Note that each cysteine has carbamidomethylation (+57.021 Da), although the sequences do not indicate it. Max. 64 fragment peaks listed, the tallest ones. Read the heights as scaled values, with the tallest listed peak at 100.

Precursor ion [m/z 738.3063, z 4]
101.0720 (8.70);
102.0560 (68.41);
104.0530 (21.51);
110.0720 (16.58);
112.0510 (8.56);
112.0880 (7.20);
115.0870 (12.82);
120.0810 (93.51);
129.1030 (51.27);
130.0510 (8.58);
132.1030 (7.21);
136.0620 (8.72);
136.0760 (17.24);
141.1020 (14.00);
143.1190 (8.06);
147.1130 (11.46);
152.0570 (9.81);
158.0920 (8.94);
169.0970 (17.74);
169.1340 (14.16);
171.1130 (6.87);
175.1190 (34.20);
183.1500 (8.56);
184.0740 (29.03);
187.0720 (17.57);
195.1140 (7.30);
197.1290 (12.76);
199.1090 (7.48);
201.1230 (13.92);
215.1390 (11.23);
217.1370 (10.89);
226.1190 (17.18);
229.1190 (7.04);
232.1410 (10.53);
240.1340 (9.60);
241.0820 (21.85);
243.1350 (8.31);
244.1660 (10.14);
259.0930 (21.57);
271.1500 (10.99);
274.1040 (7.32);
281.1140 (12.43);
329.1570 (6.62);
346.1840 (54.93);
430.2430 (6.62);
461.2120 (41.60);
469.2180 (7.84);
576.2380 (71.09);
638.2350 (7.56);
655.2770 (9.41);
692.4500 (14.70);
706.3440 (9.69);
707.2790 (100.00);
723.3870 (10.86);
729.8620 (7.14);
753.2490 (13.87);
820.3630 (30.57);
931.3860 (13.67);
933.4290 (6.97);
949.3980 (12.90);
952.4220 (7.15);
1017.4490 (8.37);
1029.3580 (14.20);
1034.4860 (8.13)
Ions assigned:
- 175.1190: y1
- 232.1410: y2
- 346.1840: y3
- 461.2120: y4
- 576.2380: y5
- 707.2790: y6
- 820.3630: y7
- 949.3980: y8
- 271.1500: b2
- 638.2350: b5
- 753.2490: b6
- 1029.3580: b8
- 158.0920: y1-NH3
- 329.1570: y3-NH3
- 469.2180: b4-H3PO4
- 655.2770: b6-H3PO4
- 931.3860: b8-H3PO4
- 952.4220: b17-H3PO4++
- 187.0720: internal AD
- 215.1390: internal LE-CO
- 241.0820: internal EE-H2O
- 243.1350: internal LE
- 259.0930: internal EE
- 274.1040: internal ESG
- 102.0560: imm. E
- 104.0530: imm. M
- 112.0880: imm. R-NH3
- 120.0810: imm. F
Putative peptide: NRS[Phospho]EADFEKLEAESGEEEIMDDNGR
Reliability: high, 99%
PTMs: phosphorylation on S3
Chemical formula: C115H181N34O53PS
Mass error: -0.4 ppm
Cleavages seen: 12 of 24
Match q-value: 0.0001
From protein: Protein YOP1 (NCU05521, V5ILG0)
Protein positions: 324-348
Protein's organism: Neurospora crassa
Measured neutral mass: 2949.196 Da
Residues the ladder does not order: N1-R2, S3-A5, F7-E8, K9-E17

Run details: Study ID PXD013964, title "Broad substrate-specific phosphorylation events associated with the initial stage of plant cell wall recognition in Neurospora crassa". In terms of species, the sample is from Neurospora crassa. Enzymatic digestion was performed using trypsin. MS instrument: Q Exactive.